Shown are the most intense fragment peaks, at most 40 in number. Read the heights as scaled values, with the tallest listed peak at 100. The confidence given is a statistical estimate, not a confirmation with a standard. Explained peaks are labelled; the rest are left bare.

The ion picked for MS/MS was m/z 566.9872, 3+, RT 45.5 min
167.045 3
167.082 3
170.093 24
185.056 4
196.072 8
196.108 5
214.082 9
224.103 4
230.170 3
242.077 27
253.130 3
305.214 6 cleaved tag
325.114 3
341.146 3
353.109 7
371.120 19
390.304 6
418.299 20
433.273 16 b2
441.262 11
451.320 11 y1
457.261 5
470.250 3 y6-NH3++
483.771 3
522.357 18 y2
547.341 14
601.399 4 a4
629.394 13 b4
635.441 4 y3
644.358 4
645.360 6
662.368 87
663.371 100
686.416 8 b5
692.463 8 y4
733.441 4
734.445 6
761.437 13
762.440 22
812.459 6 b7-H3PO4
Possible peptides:
1. [+304.2071]-GAPVGGS[+79.9663]PGLAK[+304.2071] (prob. 0.99)
Modified residues: a TMTpro tag on the N-terminus, phosphorylation on S7 and a TMTpro tag on K12
Elemental formula: C60[13C]14H126N15[15N]4O23P
Calculated monoisotopic mass: 1697.9363 Da
Mass error: +2.1 ppm
Share of listed intensity explained: 19%
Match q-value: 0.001
From protein: Helicase SRCAP (SRCAP, Q6ZRS2)
Location: 3142-3153
Species: Homo sapiens
Precursor neutral mass: 1697.940 Da
Stretches of unproven order: G1-A2, P3-V4, G6-P8

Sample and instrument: organism=Homo sapiens. Proteins were cut into peptides with trypsin. The measurements used Orbitrap Exploris 480 as the mass spectrometer and HCD for fragmentation.